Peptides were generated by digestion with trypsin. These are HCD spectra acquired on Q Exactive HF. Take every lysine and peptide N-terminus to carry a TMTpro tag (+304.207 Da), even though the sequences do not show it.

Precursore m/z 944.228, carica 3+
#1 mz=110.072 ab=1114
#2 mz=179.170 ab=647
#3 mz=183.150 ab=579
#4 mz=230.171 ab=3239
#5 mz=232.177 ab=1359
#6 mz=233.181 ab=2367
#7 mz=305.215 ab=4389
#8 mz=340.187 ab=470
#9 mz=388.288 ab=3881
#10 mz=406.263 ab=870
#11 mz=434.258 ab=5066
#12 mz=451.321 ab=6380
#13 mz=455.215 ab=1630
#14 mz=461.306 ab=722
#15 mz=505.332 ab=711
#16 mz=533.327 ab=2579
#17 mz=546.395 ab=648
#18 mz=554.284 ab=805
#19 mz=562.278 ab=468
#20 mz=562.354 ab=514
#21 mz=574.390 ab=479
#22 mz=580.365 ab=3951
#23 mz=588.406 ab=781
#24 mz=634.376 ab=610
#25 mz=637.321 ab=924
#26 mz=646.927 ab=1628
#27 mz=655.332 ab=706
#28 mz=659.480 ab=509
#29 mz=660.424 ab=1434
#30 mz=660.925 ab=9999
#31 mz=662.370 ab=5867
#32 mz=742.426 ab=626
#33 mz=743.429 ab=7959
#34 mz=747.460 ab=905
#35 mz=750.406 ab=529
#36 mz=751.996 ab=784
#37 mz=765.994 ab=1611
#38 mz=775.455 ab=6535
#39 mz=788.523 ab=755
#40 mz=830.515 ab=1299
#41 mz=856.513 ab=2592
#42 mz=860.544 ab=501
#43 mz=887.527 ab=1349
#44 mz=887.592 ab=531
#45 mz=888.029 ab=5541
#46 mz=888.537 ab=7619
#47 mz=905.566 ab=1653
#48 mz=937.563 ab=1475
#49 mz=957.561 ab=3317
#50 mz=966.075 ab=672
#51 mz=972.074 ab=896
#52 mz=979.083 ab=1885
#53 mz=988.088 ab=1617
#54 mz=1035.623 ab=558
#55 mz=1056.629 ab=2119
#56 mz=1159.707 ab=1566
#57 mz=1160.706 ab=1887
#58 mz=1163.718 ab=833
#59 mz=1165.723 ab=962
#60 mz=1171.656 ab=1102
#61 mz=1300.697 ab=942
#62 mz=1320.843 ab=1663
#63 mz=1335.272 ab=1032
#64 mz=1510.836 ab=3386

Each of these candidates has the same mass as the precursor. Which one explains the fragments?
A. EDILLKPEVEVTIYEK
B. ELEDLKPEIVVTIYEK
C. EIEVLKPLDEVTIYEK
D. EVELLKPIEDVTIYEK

D, i.e. EVELLKPIEDVTIYEK. Matched b and y fragment ions: 17 for A, 10 for B, 18 for C and 22 for D.

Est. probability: 99%
Peaks accounted for: b6^2+ 660.93, y3 743.43, b5 888.54, b4 775.46, y1 451.32, b3 662.37, b10^2+ 888.03, b1 434.26, whole tag 305.22, y2 580.37, y10 1510.84, y5 957.56, y4 856.51, b2 533.33, y6 1056.63, b12-H2O^2+ 979.08, b6 1320.84, int. PIED 455.22, b12^2+ 988.09, b8^2+ 765.99, b11^2+ 937.56, b9^2+ 830.52, y7 1171.66, y8 1300.70, a4 747.46, y11^2+ 972.07, a1 406.26, int. PIEDV 554.28, int. ELLK 788.52, a2 505.33, int. PIEDVT 655.33, int. LK 546.40, a3 634.38, b13-H2O^2+ 1035.62, y2-H2O 562.35, int. LLK 659.48, a5 860.54, int. PIE 340.19